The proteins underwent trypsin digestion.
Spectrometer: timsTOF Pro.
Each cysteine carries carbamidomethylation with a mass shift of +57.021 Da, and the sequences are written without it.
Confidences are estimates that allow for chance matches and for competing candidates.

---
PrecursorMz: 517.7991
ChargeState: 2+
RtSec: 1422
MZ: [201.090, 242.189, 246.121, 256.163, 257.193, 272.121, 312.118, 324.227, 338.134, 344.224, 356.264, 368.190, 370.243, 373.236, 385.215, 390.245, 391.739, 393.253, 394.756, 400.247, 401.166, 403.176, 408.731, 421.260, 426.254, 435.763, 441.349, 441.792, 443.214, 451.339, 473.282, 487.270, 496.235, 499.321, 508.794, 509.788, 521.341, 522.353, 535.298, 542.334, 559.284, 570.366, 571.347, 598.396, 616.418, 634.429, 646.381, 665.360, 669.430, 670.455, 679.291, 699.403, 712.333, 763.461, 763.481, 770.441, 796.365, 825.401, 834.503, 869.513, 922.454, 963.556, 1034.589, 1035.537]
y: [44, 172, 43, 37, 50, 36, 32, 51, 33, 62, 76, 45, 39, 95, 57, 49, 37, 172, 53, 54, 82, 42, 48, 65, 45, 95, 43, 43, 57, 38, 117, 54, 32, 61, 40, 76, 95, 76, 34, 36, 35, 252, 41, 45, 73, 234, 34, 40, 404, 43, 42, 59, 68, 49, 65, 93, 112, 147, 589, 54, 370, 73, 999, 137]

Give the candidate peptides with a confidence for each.
AEAELKKVF (0.99)

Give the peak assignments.
1034.589 p, 834.503 y7, 634.429 y5, 393.253 y3, 473.282 y8-H2O^2+, 373.236 y6-H2O^2+, 521.341 y4, 770.441 b7, 401.166 b4, 356.264 int. KKV, 963.556 y8, 763.481 y6, 499.321 int. ELKK, 443.214 int. EAEL, 869.513 b8, 426.254 b8-H2O^2+, 201.090 b2, 508.794 p-H2O^2+, 272.121 b3, 496.235 b5-H2O

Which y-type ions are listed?
y3, y4, y5, y6, y7 and y8.

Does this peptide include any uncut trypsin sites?
2, after K6 and K7.

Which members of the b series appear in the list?
b2, b3, b4, b7 and b8.